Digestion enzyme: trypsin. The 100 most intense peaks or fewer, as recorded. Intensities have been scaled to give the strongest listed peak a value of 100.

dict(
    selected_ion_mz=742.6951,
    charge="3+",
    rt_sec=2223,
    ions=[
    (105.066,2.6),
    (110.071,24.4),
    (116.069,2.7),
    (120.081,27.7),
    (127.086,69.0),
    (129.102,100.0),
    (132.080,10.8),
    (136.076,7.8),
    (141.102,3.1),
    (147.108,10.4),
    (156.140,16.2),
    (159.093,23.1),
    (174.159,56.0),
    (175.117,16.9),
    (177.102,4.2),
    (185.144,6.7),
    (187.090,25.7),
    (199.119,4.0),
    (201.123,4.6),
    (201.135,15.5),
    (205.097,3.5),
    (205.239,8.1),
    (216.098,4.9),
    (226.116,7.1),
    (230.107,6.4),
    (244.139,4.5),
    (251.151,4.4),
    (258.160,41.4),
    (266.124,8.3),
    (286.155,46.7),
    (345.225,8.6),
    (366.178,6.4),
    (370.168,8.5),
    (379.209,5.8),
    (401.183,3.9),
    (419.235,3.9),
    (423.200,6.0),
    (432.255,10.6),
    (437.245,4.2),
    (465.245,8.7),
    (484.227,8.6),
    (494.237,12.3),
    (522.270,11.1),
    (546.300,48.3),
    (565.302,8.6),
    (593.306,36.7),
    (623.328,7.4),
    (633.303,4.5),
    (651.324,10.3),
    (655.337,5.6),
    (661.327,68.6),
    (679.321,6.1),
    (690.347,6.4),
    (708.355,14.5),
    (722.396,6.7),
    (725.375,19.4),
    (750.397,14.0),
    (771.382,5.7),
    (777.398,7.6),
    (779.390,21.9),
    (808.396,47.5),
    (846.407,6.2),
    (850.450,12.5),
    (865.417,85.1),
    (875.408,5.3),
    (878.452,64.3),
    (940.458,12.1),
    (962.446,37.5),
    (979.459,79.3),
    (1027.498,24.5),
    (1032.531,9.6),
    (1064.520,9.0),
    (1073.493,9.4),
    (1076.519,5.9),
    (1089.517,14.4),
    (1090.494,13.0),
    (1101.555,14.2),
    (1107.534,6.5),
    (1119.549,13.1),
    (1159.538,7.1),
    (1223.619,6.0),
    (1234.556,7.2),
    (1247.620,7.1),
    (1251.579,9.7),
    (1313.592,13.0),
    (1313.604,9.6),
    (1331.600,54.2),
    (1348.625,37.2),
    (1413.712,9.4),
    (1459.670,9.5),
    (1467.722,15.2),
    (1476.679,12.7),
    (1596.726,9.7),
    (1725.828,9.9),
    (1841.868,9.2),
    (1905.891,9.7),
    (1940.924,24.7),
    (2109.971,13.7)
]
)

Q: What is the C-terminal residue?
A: R (arginine).

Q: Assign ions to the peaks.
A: immonium H 110.071; immonium F 120.081; immonium W 159.093; y1 175.117; int(GF-CO) 177.102; int(GF) 205.097; int(SQ) 216.098; int(LH) 251.151; a2 258.160; int(HGA) 266.124; b2 286.155; y3 345.225; int(DLH) 366.178; int(LHGA) 379.209; int(WVD) 401.183; int(DLHG) 423.200; y4 432.255; int(VDLH) 465.245; y5 546.300; y6 661.327; a6 722.396; b6 750.397; y7 808.396; y8 865.417; b8 878.452; y9 979.459; b10 1032.531; y10-H2O 1089.517; y10-NH3 1090.494; b11-H2O 1101.555; b11 1119.549; y12-NH3 1234.556; b12 1247.620; y12 1251.579; y13-NH3 1331.600; y13 1348.625; y15-NH3 1459.670; y15 1476.679; y16-NH3 1596.726; y18 1841.868; y19 1940.924; y20-NH3 2109.971

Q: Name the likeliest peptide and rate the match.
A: VWVDLHGAPGSQNGFDNSGLR
Posterior probability: 99%

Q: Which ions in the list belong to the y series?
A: y1, y3, y4, y5, y6, y7, y8, y9, y12, y13, y15, y18 and y19.

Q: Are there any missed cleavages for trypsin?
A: Zero.